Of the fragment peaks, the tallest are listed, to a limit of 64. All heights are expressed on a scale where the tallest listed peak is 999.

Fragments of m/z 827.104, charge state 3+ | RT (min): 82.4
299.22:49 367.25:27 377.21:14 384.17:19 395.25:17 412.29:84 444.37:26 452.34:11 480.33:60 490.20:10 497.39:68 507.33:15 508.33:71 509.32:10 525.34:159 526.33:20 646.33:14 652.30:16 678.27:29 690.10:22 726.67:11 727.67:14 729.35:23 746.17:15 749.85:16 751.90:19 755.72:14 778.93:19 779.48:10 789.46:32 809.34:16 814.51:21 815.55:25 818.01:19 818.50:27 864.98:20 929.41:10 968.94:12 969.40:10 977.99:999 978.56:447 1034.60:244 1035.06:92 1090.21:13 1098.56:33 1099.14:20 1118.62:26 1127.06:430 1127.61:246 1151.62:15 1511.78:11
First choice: LLGQLPETAVSGSYYEQAKPTVK - 90%
Formula: C112H179N27O36 | Intensity explained: 61% | Bond coverage: 8 of 22 | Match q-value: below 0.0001 | Order not shown by the fragments: P6-T8, A9-V10, S11-K19, P20-K23
Fragment ions: 412.29 -> b4+, 444.37 -> y4+, 497.39 -> a5+, 508.33 -> b5-NH3+, 509.32 -> b5-NH3+ isotope, 525.34 -> b5+, 526.33 -> b5+ isotope, 690.10 -> y19+++, 729.35 -> y13++, 789.46 -> y22+++, 814.51 -> y15++, 977.99 -> y18++, 1034.60 -> y19++, 1098.56 -> y20++, 1127.06 -> y21++

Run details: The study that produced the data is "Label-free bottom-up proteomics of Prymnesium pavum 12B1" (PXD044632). The sample material stems from Prymnesium parvum. Conditions of this sample: strain: 12B1; material: lyophilized cell pellet; extract: tryptic peptides (urea/SDS lysate). Enzymatic digestion was performed using trypsin. Instrument and fragmentation method: Orbitrap Fusion, CID. Fragment masses are of low resolution, good to about 0.5 m/z.